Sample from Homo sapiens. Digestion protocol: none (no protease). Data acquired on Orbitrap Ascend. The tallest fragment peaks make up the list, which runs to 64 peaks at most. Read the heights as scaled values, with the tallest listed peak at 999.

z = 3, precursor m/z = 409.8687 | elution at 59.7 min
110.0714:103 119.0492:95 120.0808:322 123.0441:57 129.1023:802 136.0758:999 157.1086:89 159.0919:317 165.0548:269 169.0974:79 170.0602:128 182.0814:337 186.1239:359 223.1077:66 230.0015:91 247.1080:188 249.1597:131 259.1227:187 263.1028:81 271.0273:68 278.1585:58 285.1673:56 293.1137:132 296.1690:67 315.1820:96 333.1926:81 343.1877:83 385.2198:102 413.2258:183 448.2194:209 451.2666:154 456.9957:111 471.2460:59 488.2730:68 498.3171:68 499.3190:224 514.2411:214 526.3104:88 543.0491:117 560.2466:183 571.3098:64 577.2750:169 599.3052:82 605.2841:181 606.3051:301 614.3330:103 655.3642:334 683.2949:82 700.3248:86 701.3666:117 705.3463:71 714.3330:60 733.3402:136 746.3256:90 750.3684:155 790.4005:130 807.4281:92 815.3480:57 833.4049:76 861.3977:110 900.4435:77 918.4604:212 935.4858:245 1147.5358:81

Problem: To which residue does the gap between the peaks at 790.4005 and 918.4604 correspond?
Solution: The residue mass of glutamine (Q) is 128.0586, which matches the gap of 128.0599.

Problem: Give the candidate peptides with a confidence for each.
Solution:
- GKFDWRQQY | 99%

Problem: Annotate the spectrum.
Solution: 120.0808 -> F immonium, 136.0758 -> Y immonium, 159.0919 -> W immonium, 169.0974 -> b2-NH3, 182.0814 -> y1, 186.1239 -> b2, 293.1137 -> y2-NH3, 315.1820 -> b3-H2O, 333.1926 -> b3, 413.2258 -> internal-RQQ, 448.2194 -> b4, 471.2460 -> internal-WRQ, 577.2750 -> y4-NH3, 599.3052 -> internal-WRQQ, 605.2841 -> internal-FDWR, 790.4005 -> b6, 900.4435 -> b7-H2O, 918.4604 -> b7